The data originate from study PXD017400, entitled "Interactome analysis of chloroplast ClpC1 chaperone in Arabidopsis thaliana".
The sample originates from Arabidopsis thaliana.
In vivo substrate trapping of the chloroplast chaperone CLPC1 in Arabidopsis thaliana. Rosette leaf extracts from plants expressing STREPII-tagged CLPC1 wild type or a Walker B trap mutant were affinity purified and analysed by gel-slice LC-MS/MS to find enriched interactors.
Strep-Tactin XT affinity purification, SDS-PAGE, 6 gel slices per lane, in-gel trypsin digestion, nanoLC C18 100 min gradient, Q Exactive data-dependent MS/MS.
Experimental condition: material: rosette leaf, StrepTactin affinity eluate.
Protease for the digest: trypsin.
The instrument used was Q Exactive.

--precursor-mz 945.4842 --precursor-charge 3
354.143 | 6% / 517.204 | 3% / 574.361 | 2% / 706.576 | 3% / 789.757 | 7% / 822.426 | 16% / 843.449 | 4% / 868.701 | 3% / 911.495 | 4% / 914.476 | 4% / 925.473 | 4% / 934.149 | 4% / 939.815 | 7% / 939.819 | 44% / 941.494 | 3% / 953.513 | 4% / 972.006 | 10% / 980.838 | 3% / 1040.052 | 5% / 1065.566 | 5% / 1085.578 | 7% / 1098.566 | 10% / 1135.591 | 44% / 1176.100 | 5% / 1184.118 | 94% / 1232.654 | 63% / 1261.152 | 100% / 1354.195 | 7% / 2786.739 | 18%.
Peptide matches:
* QGQGPPPMVQERFQSIISQLFQYR (90%)
Mods: none; Chemical formula: C127H196N36O36S; Error: -0.9 ppm; Matched intensity: 69%; Backbone bonds with an ion: 7 of 23; Peptide ends: one end was not made by the enzyme; Residues whose order the peaks leave open: Q1-Q3, P7-V9, Q10-E11, R12-I17, S18-R24
Peaks accounted for:
941.494  y7
843.449  y13(2+)
972.006  y15(2+)
1135.591  y18(2+)
1184.118  y19(2+)
1232.654  y20(2+)
1261.152  y21(2+)
354.143  b4-17
1176.100  b21-18(2+)
939.815  p-17(3+)